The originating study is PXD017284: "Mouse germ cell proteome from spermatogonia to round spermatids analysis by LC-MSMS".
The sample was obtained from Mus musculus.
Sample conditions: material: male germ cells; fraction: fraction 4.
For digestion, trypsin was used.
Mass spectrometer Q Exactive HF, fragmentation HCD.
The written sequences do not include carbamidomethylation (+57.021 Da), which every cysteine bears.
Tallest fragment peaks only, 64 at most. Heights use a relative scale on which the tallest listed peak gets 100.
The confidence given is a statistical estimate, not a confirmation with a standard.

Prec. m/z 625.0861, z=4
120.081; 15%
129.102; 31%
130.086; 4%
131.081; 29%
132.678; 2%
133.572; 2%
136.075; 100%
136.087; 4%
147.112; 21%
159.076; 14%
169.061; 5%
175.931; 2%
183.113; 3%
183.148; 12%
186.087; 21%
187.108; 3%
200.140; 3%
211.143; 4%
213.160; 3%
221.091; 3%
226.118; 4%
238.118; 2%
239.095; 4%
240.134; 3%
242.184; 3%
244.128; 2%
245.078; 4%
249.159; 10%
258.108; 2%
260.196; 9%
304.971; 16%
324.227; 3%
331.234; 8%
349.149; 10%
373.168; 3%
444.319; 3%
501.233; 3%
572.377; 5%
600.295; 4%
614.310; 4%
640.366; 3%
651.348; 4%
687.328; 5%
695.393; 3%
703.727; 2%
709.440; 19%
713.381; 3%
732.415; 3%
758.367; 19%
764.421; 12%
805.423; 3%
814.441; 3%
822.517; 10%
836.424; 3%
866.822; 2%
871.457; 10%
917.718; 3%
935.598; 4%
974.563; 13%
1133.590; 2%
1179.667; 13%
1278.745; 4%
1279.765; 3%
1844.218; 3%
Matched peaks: 147.112 is y1 +K | 260.196 is y2 +L | 331.234 is y3 +A | 444.319 is y4 +L | 572.377 is y5 +Q | 709.440 is y6 +H | 822.517 is y7 +L | 935.598 is y8 +L | 1179.667 is y10 +DE | 1278.745 is y11 +V | 732.415 is y13(2+) +GQ | 159.076 is b2 +SA | 373.168 is b4 +VD | 687.328 is b7 +KAD | 758.367 is b8 +A | 871.457 is b9 +L | 129.102 is y1-H2O | 130.086 is y1-NH3 | 242.184 is y2-H2O | 695.393 is y12-NH3(2+) | 805.423 is y14-NH3(2+) | 240.134 is b3-H2O | 131.081 is a2 | 186.087 is GQ internal | 200.140 is KA internal | 221.091 is YG internal | 244.128 is DK internal | 245.078 is DE internal | 258.108 is ADA internal | 349.149 is YGQ internal | 136.075 is immonium Y
Interpretation: SAVDKADALYGQVDELLHQLALK [0.99]
Modified residues: none; Share of listed intensity explained: 70%; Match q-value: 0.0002; Order not fixed by the main ion series: S1-A2, V3-D4, K5-D7, G11-Q12, D14-E15